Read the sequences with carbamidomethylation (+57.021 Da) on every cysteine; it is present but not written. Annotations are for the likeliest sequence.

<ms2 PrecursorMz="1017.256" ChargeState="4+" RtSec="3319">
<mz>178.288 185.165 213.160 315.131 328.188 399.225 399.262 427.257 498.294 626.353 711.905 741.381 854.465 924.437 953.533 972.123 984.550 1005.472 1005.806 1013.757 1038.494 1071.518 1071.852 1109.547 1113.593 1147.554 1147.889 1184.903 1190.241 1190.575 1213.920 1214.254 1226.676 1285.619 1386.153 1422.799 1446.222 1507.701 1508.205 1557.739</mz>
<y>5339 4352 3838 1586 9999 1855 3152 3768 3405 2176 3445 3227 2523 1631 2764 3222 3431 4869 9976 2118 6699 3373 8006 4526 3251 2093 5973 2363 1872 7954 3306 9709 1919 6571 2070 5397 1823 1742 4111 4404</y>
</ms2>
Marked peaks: no ion series assigned
Top candidate: no reliable match
Observed mass: 4064.995 Da

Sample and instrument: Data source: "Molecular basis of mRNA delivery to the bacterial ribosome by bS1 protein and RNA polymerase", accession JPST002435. The specimen is from Escherichia coli. The study examines how the 30S ribosomal subunit is recruited to mRNAs by ribosomal protein bS1 and RNA polymerase, combining cryo-EM, single-molecule fluorescence and whole-cell cross-linking mass spectrometry. These runs are peptide size-exclusion fractions of one cross-linked E. coli sample enriched by RNA polymerase (RpoB) pull-down, each injected once or twice. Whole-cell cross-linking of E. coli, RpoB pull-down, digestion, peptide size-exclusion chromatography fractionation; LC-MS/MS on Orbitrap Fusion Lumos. Sample details: fraction: peptide SEC fraction 5. Peptides were generated by digestion with trypsin. Instrument: Orbitrap Fusion Lumos; fragmentation: HCD.